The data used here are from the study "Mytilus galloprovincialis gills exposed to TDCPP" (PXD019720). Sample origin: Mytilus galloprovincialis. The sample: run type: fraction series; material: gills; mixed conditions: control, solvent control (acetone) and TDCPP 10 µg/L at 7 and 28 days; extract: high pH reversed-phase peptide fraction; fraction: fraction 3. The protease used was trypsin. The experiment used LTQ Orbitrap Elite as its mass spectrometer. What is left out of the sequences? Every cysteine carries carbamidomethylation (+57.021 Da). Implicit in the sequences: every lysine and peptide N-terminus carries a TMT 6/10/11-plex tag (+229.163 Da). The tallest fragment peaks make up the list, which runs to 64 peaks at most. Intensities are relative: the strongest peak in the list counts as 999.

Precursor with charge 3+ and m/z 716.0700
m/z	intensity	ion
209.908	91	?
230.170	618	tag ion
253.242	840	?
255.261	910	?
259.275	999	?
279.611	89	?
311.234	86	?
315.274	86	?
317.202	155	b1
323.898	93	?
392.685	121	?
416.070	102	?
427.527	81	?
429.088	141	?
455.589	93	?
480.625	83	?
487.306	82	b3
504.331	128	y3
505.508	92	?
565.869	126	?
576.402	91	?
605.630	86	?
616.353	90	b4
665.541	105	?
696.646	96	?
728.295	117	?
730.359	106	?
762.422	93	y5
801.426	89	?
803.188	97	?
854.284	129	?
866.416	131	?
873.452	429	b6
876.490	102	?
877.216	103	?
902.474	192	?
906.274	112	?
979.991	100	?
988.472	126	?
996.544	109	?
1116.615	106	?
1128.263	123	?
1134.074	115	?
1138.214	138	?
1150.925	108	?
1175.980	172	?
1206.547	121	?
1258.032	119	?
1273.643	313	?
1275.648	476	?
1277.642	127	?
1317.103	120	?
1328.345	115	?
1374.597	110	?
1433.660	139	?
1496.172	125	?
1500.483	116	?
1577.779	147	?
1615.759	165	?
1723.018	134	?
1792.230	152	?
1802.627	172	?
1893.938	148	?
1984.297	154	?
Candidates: {"SAVEEQGPKEEAGK": 0.90}
PTMs: only the fixed ones
Monoisotopic mass: 2145.1886 Da
Matched intensity: 14%
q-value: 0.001
Protein match: Dynein regulatory complex subunit 3 (MGAL_10B047733, A0A8B6DGN3)
Protein positions: 26-39
Taxon: Mytilus galloprovincialis
Observed mass: 2145.188 Da
Stretches of unproven order: A2-V3, E5-Q6, G7-K9, A12-K14